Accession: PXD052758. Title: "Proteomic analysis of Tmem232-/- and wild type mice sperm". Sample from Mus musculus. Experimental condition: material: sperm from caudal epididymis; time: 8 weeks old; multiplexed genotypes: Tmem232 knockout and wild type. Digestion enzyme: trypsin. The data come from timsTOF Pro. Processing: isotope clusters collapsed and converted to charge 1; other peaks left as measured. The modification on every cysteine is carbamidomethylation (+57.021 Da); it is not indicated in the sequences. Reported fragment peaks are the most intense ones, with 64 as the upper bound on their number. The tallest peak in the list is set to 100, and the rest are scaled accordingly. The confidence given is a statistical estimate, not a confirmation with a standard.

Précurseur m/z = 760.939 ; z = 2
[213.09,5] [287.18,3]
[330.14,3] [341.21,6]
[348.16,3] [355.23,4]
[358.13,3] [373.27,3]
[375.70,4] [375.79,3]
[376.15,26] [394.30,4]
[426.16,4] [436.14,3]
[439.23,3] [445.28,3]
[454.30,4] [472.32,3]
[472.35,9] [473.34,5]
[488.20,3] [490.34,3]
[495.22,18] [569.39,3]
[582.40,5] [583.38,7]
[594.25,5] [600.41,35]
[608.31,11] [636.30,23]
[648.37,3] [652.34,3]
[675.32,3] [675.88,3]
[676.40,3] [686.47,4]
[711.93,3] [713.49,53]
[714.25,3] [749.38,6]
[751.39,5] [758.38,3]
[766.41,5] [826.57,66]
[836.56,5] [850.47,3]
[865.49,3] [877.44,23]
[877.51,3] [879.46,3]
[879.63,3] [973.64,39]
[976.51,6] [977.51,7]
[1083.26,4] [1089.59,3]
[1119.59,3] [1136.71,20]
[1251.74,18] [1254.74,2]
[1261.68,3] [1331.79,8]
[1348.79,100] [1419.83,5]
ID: TAPDYFLLQVLLK [0.99]
Modifications: none
Monoisotopic mass: 1519.8650 Da
Intensity explained: 67%
Cleavages seen: 11 of 12
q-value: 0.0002
From protein: SUMO-activating enzyme subunit 1 (Sae1, Q9R1T2)
Location: 240-252
Organism: Mus musculus
Observed mass: 1519.863 Da
Residues the ladder does not order: L12-K13
Assigned peaks:
[213.09,5](?) [287.18,3](?)
[330.14,3](?) [341.21,6](internal LQV)
[348.16,3](?) [355.23,4](internal LLQ)
[358.13,3](?) [373.27,3](y3)
[375.70,4](?) [375.79,3](?)
[376.15,26](internal PDY) [394.30,4](?)
[426.16,4](?) [436.14,3](?)
[439.23,3](?) [445.28,3](?)
[454.30,4](internal LLQV) [472.32,3](?)
[472.35,9](y4) [473.34,5](?)
[488.20,3](?) [490.34,3](?)
[495.22,18](?) [569.39,3](?)
[582.40,5](?) [583.38,7](y5-NH3)
[594.25,5](?) [600.41,35](y5)
[608.31,11](?) [636.30,23](internal PDYFL)
[648.37,3](?) [652.34,3](?)
[675.32,3](?) [675.88,3](?)
[676.40,3](?) [686.47,4](?)
[711.93,3](?) [713.49,53](y6)
[714.25,3](?) [749.38,6](internal PDYFLL)
[751.39,5](?) [758.38,3](?)
[766.41,5](?) [826.57,66](y7)
[836.56,5](?) [850.47,3](?)
[865.49,3](?) [877.44,23](?)
[877.51,3](?) [879.46,3](?)
[879.63,3](?) [973.64,39](y8)
[976.51,6](?) [977.51,7](?)
[1083.26,4](?) [1089.59,3](?)
[1119.59,3](?) [1136.71,20](y9)
[1251.74,18](y10) [1254.74,2](?)
[1261.68,3](b11) [1331.79,8](?)
[1348.79,100](y11) [1419.83,5](y12)